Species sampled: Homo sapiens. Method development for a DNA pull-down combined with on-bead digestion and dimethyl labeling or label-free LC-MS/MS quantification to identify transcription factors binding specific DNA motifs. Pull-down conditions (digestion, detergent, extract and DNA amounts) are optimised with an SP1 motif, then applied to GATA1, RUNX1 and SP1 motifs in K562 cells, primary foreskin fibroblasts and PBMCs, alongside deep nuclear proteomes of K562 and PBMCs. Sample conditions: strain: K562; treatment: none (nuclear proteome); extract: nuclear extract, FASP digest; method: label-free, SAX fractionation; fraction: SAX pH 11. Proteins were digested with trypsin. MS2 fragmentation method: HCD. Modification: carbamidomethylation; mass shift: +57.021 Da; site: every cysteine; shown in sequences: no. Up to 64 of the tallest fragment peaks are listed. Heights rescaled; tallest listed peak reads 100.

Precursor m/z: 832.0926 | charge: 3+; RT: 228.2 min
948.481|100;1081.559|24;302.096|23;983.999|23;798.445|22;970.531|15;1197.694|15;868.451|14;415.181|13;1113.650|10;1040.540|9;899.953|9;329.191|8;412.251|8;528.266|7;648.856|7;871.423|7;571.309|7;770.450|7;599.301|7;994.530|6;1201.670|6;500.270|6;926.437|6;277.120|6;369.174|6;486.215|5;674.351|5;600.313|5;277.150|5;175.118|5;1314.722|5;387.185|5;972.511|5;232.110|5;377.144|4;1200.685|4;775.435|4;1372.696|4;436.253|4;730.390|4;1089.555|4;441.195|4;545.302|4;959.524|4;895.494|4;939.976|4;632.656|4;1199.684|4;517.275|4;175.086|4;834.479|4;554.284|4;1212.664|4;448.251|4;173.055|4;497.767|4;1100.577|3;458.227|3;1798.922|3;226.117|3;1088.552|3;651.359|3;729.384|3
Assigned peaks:
- 175.12: y1
- 545.30: y4
- 970.53: y9
- 1212.66: y12
- 1372.70: y13
- 899.95: y17 2+
- 948.48: y18 2+
- 984.00: y19 2+
- 1040.54: y20 2+
- 173.06: b2
- 302.10: b3
- 415.18: b4
- 528.27: b5
- 599.30: b6
- 387.19: a4
- 500.27: a5
- 571.31: a6
Top candidate: N[+0.9840]GEILAPPESLCGGKPSGIAELQR (prob. 99%)
Mods: deamidation on N1
Formula: C106H176N30O37S
Matched intensity: 46%
Bonds covered: 11 of 23
Protein: Biorientation of chromosomes in cell division protein 1-like 1 (BOD1L1, Q8NFC6)
Taxon: Homo sapiens
Stretches of unproven order: N1-G2, P8-L11, G13-K15, P16-A20, E21-Q23